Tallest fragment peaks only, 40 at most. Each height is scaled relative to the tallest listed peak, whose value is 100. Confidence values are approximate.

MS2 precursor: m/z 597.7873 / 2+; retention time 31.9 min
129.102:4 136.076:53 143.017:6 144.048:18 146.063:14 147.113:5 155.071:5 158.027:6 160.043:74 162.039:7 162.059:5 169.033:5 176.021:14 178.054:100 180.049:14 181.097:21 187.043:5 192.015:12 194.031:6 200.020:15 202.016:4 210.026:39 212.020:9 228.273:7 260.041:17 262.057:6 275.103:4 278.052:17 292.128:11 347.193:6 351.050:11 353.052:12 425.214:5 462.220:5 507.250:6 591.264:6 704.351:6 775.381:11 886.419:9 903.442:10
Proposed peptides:
1. YQQALEDAEK	99%
Modifications: none
Calculated monoisotopic mass: 1193.5564 Da
Mass error: +3.0 ppm
Share of listed intensity explained: 23%
Cleavages seen: 7 of 9
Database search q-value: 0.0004
Precursor neutral mass: 1193.560 Da
Residues whose order the peaks leave open: Y1-Q2, A8-E9
Explained peaks:
147.11: y1
347.19: y3
462.22: y4
591.26: y5
704.35: y6
775.38: y7
903.44: y8
292.13: b2
129.10: y1-18
886.42: y8-17
507.25: y9-18(2+)
275.10: b2-17
136.08: immonium Y

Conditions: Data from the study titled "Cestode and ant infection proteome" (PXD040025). Organism: Temnothorax nylanderi. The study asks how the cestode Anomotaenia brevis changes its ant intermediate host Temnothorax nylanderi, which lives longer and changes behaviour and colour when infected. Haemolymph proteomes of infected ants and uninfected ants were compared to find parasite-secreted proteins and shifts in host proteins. Digest: trypsin. Spectra were recorded on Q Exactive HF using HCD fragmentation.